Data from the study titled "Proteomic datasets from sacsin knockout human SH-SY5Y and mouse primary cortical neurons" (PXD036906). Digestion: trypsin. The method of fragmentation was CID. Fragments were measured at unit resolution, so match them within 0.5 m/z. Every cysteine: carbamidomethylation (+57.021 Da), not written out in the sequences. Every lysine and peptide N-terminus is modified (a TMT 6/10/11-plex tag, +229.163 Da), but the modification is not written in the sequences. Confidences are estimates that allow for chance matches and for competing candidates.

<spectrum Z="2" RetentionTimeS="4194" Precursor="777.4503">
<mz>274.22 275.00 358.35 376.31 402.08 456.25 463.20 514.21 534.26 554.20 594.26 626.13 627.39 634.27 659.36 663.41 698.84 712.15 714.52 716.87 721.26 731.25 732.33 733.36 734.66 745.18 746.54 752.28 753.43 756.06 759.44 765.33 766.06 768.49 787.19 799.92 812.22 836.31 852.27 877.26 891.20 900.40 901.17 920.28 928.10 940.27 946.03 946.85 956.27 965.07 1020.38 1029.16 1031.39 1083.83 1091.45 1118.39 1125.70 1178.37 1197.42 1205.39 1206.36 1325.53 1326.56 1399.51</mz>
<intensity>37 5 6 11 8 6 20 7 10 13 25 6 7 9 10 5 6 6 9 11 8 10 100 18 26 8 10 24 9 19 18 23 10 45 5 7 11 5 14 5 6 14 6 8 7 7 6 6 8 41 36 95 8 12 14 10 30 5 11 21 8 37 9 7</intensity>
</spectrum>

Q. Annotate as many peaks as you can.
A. y1+ +K at 376.31 | y2+ +S at 463.20 | y3+ +A at 534.26 | y4+ +E at 663.41 | y7+ +SVA at 920.28 | b3+ +QLY at 634.27 | b4+ +S at 721.26 | b7+ +VAE at 1020.38 | b8+ +A at 1091.45 | prec-H2O++ at 768.49

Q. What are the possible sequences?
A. QLYSVAEASK [99%]

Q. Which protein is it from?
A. Phosphatidylinositol transfer protein beta isoform (Pitpnb, P53811), residues 22 to 31 (shared; other genes: 1).